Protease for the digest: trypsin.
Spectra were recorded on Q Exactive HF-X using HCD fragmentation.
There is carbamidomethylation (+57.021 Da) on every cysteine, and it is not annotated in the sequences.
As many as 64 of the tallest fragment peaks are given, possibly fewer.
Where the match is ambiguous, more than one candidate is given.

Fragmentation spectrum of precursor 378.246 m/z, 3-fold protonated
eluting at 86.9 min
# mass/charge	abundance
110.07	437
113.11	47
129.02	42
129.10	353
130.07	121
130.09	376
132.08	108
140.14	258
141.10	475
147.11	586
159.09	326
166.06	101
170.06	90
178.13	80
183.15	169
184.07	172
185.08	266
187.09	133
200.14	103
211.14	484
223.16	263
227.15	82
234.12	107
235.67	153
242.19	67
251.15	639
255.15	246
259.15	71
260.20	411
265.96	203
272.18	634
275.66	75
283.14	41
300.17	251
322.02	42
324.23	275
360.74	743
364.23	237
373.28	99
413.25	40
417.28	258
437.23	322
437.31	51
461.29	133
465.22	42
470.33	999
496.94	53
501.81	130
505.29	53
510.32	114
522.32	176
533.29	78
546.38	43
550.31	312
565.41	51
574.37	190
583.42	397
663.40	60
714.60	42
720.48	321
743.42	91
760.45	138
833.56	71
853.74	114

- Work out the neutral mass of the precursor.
  1131.716 Da, calculated as (m/z − 1.00728) × 3.

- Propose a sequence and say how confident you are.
  LWLHLPLIK (99%)

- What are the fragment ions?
  110.07 immonium H | 129.10 y1-H2O+ | 130.09 y1-NH3+ | 147.11 y1+ | 159.09 immonium W | 183.15 internal LP-CO | 211.14 internal LP | 223.16 internal LH-CO | 227.15 y4-NH3++ | 235.67 y4++ | 242.19 y2-H2O+ | 251.15 internal LH | 260.20 y2+ | 272.18 a2+ | 275.66 b4++ | 300.17 b2+ | 324.23 internal LPL | 360.74 y6++ | 364.23 internal LHL | 373.28 y3+ | 413.25 b3+ | 417.28 y7++ | 437.23 internal WLH | 437.31 internal LPLI | 461.29 internal LHLP | 470.33 y4+ | 501.81 y8-NH3++ | 510.32 y8++ | 522.32 a4+ | 550.31 b4+ | 583.42 y5+ | 663.40 b5+ | 720.48 y6+ | 760.45 b6+ | 833.56 y7+

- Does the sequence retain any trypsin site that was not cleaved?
  No missed sites.